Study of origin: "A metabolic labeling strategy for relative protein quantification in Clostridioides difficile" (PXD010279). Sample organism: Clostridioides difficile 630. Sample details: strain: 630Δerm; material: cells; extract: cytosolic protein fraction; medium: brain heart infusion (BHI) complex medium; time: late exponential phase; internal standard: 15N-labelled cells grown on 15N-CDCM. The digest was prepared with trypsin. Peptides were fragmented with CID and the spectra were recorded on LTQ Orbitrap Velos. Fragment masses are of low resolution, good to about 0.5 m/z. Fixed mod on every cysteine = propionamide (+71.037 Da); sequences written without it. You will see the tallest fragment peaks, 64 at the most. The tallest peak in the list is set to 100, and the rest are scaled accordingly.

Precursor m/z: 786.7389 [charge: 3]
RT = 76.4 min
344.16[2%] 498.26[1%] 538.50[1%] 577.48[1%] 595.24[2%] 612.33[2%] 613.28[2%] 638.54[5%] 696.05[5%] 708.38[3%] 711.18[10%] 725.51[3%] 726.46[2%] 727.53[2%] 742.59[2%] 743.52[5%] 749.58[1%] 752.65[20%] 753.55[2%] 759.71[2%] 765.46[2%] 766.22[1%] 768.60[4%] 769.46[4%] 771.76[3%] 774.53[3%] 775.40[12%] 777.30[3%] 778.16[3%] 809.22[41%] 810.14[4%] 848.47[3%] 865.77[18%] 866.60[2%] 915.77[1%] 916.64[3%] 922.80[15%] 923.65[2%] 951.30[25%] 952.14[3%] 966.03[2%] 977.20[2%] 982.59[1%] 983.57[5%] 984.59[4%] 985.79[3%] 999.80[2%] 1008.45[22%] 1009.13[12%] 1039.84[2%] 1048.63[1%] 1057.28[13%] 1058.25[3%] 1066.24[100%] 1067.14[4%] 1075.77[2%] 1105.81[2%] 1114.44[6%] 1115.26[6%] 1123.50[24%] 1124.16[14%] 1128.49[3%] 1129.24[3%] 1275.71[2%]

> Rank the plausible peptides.
LDDNGNIILDSINISKEDLEK (99%)

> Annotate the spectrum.
y14++ at 809.22, y17++ at 951.30, y20++ at 1123.50, y18++ at 1008.45, y13++ at 752.65, y15++ at 865.77, y16++ at 922.80, y19+++ at 711.18, y12++ at 696.05, y11++ at 638.54, y7 at 848.47, b3 at 344.16, y11 at 1275.71

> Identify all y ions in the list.
y7, y11, y12, y13, y14, y15, y16, y17, y18, y19 and y20.